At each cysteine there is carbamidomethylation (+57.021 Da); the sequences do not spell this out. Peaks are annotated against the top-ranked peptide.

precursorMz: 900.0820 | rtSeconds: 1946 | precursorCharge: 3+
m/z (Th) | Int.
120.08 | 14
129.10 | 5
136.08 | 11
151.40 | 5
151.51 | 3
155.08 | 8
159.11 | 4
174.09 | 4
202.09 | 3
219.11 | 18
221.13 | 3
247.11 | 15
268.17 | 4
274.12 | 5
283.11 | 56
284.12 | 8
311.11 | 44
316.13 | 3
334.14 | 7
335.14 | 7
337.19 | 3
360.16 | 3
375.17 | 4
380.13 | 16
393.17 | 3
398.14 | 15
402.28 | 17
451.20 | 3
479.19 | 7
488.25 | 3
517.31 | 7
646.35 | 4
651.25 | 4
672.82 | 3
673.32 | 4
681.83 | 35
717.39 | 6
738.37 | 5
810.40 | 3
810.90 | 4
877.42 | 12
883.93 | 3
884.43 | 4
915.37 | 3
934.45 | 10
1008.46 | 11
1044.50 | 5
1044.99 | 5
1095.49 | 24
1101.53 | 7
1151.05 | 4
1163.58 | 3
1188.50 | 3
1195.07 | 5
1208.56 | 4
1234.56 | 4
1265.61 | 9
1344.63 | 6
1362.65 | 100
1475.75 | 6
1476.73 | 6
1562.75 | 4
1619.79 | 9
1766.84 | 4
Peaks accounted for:
y12 1362.65
a2 283.11
b2 311.11
y12++ 681.83
y9 1095.49
y3 402.28
b3-H2O 380.13
b2-CH4SO 247.11
b3 398.14
immonium F 120.08
y7 877.42
immonium Y 136.08
y8 1008.46
y17++ 934.45
y11 1265.61
y15 1619.79
PG internal 155.08
y4 517.31
b4-H2O 479.19
y20++ 1101.53
b3-CH4SO 334.14
NGY internal 335.14
y13 1475.75
y12-H2O 1344.63
y6 717.39
y1-H2O 129.10
y19++ 1044.50
y13++ 738.37
y14 1562.75
y16++ 13C 884.43
LPG internal 268.17
y12-NH3++ 673.32
y10 1208.56
y16 1766.84
y5 646.35
y21++ 1151.05
b6-NH3 651.25
y15++ 13C 810.90
y16++ 883.93
b8-NH3 915.37
y15++ 810.40
TFGS internal 393.17
y12-H2O++ 672.82
Candidate peptides:
1) M[Oxidation]YSVNGYTFGSLPGLSMCAEDRVK - 0.99
Modifications: oxidation on M1; Elemental formula: C116H180N30O38S3; Calculated mass: 2697.2237 Da; Intensity explained: 84%; Bonds covered: 19 of 23; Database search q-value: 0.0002; Species: Homo sapiens; Order taken from the database: M1-Y2, G6-Y7, R22-K24

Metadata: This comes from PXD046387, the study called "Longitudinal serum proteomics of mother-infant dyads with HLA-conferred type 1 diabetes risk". The biological source of the sample is Homo sapiens. The sample: material: serum; clinical group: HLA-conferred type 1 diabetes risk; time: time of delivery. The peptides result from digestion with trypsin. These are HCD spectra acquired on Q Exactive HF.